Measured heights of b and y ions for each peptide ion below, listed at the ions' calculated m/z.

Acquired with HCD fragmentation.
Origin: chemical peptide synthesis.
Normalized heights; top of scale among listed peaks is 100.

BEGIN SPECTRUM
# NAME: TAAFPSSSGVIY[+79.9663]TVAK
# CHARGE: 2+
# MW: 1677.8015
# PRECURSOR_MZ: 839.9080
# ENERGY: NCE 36
mass,Int. [%],Annotation
147.11,8,y1
173.09,89,b2
218.15,11,y2
244.13,100,b3
317.22,4,y3
391.20,3,b4
418.27,10,y4
644.81,10,y12++
661.30,24,y5
662.31,4,b7
718.35,1,y13++
774.38,24,y6
873.45,5,y7
930.47,15,y8
1017.50,12,y9
1104.53,15,y10
1191.57,21,y11
1288.62,32,y12
END SPECTRUM

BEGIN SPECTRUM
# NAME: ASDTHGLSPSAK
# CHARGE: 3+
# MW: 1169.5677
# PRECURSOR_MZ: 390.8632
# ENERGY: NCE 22
mass,Int. [%],Annotation
147.11,1,y1
159.08,8,b2
201.62,1,y4++
398.72,9,y8++
402.23,4,y4
449.24,12,y9++
489.27,3,y5
506.76,51,y10++
550.27,100,y11++
602.35,1,y6
659.37,8,y7
END SPECTRUM

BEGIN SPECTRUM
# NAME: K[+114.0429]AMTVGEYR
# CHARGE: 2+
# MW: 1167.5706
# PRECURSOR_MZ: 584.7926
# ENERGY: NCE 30
mass,Int. [%],Annotation
175.12,6,y1
314.18,23,b2
338.18,23,y2
428.21,1,y7++
445.22,22,b3
467.22,2,y3
524.25,38,y4
546.27,5,b4
623.31,23,y5
645.34,8,b5
724.36,48,y6
831.40,3,b7
855.40,100,y7
926.44,39,y8
END SPECTRUM

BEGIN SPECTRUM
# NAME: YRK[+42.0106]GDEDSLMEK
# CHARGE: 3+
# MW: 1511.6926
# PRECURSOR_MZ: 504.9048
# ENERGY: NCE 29
mass,Int. [%],Annotation
147.11,58,y1
274.15,3,b4++
276.16,49,y2
320.17,20,b2
331.67,75,b5++
361.67,3,y6++
396.19,20,b6++
407.20,86,y3
453.70,28,b7++
490.28,15,b3
497.22,10,b8++
520.28,46,y4
547.30,40,b4
607.31,89,y5
662.33,100,b5
675.32,22,y11++
722.34,80,y6
791.37,19,b6
851.38,20,y7
906.40,21,b7
966.41,4,y8
993.43,21,b8
1023.43,4,y9
1106.51,13,b9
END SPECTRUM

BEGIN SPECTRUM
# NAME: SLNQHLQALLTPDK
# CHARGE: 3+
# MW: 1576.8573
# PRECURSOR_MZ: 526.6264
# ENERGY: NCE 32
mass,Int. [%],Annotation
147.11,12,y1
201.12,25,b2
262.14,11,y2
315.17,1,b3
359.19,100,y3
411.22,2,b7++
443.22,2,b4
446.74,3,b8++
460.24,38,y4
559.82,3,b10++
568.33,33,y10++
573.32,24,y5
580.28,4,b5
632.36,4,y11++
686.41,12,y6
689.38,50,y12++
693.37,7,b6
745.92,4,y13++
757.45,21,y7
821.43,5,b7
885.50,15,y8
892.46,11,b8
998.59,18,y9
1005.55,3,b9
1135.65,11,y10
END SPECTRUM

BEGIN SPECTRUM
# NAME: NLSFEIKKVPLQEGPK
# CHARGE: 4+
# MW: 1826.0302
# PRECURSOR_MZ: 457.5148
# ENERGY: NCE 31
mass,Int. [%],Annotation
147.11,30,y1
228.13,12,b2
244.17,18,y2
301.19,39,y3
384.72,49,y7++
386.23,2,b10+++
412.93,15,y11+++
430.23,38,y4
434.25,9,y8++
455.94,5,y12+++
498.30,6,y9++
504.96,38,y13+++
528.63,4,b14+++
533.98,100,y14+++
558.29,27,y5
562.35,16,y10++
571.67,9,y15+++
618.89,14,y11++
635.38,3,b11++
671.37,9,y6
683.41,20,y12++
704.36,5,b6
756.94,6,y13++
768.43,46,y7
800.46,8,y14++
867.49,8,y8
995.59,5,y9
END SPECTRUM

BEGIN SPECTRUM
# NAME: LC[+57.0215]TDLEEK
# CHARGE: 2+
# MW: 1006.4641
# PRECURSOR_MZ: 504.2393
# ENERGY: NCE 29
mass,Int. [%],Annotation
147.11,8,y1
274.12,29,b2
276.16,14,y2
405.20,6,y3
447.70,19,y7++
490.20,3,b4
518.28,14,y4
633.31,13,y5
734.36,100,y6
894.39,55,y7
END SPECTRUM

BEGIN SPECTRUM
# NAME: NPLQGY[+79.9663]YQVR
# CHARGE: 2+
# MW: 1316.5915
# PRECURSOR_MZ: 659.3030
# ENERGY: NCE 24
mass,Int. [%],Annotation
175.12,9,y1
212.10,21,b2
274.19,5,y2
325.19,39,b3
402.25,2,y3
453.25,30,b4
497.21,8,y7++
510.27,2,b5
553.76,29,y8++
565.31,8,y4
602.28,76,y9++
753.30,2,b6
808.34,8,y5
865.36,100,y6
993.42,24,y7
1106.50,14,y8
1143.49,3,b9
END SPECTRUM

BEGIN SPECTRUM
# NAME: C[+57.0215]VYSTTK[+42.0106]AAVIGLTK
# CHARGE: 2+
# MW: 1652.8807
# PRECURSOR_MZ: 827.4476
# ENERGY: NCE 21
mass,Int. [%],Annotation
147.11,4,y1
248.16,24,y2
260.11,97,b2
361.24,4,y3
418.27,59,y4
423.17,55,b3
510.20,15,b4
531.35,41,y5
611.25,7,b5
630.42,21,y6
697.90,60,y13++
701.46,34,y7
712.30,9,b6
772.49,52,y8
882.40,11,b7
942.60,39,y9
953.44,15,b8
1024.48,16,b9
1043.65,50,y10
1123.55,23,b10
1144.69,43,y11
1231.73,86,y12
1236.63,23,b11
1293.65,3,b12
1394.79,100,y13
1406.73,4,b13
END SPECTRUM

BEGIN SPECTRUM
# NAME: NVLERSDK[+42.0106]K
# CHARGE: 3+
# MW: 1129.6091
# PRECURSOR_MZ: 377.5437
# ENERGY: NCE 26
mass,Int. [%],Annotation
147.11,9,y1
214.12,7,b2
317.22,33,y2
338.19,10,y5++
402.71,45,y6++
407.71,1,b7++
459.26,100,y7++
508.79,12,y8++
519.28,3,y4
675.38,1,y5
804.42,2,y6
END SPECTRUM

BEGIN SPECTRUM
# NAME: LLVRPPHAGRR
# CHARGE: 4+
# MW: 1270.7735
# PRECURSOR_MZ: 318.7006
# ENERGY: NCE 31
mass,Int. [%],Annotation
175.12,54,y1
194.62,2,y3++
227.18,4,b2
230.14,9,y4++
264.15,5,y7+++
298.67,16,y5++
316.19,7,y8+++
347.20,38,y6++
349.21,77,y9+++
386.90,100,y10+++
388.24,11,y3
395.73,59,y7++
459.28,25,y4
473.78,5,y8++
482.34,2,b4
523.31,7,y9++
596.34,6,y5
693.39,3,y6
790.44,2,y7
END SPECTRUM